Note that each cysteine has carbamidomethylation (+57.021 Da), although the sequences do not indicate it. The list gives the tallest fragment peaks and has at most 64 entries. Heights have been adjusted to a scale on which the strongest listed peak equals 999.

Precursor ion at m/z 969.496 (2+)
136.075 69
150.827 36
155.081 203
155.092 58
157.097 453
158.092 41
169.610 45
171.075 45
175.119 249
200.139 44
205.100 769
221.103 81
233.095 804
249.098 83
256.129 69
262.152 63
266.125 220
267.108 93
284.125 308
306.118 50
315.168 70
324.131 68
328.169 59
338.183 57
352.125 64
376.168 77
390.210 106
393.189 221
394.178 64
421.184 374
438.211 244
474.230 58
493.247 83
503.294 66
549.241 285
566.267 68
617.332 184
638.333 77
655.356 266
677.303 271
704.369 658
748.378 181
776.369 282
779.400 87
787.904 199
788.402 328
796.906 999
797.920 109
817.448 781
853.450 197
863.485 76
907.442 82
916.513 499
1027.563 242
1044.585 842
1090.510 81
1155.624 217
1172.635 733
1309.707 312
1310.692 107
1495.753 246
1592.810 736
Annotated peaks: 155.081 internal-PG, 158.092 y1-NH3, 175.119 y1, 205.100 a2, 233.095 b2, 249.098 internal-EH-H2O, 262.152 y2, 266.125 internal-HQ, 267.108 internal-EH, 284.125 internal-PGE, 306.118 internal-GEH-H2O, 315.168 internal-LSN, 324.131 internal-GEH, 328.169 b3-H2O, 390.210 y3, 421.184 internal-PGEH, 493.247 internal-HQQV, 503.294 y4, 549.241 internal-PGEHQ, 617.332 y5, 655.356 y11(2+), 677.303 internal-PGEHQQ, 704.369 y6, 748.378 y13(2+), 787.904 y14-H2O(2+), 788.402 y14-NH3(2+), 796.906 y14(2+), 817.448 y7, 853.450 y15(2+), 916.513 y8, 1027.563 y9-NH3, 1044.585 y9, 1155.624 y10-NH3, 1172.635 y10, 1309.707 y11, 1495.753 y13, 1592.810 y14
Rank 1: TMLPGEHQQVLSNLQSR [almost certain, 99%]
Modified residues: none | Monoisotopic mass: 1936.9789 Da | Share of listed intensity explained: 82% | Backbone bonds with an ion: 14 of 16 | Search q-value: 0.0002 | Neutral mass: 1936.977 Da

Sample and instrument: In terms of species, the sample is from Homo sapiens. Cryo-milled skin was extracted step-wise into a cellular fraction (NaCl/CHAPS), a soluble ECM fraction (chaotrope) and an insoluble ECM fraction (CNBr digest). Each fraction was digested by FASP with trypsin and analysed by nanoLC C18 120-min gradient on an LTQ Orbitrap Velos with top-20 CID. Sample conditions: material: skin, inner arm (sun-protected). The protease used was trypsin. Spectra from LTQ Orbitrap Velos.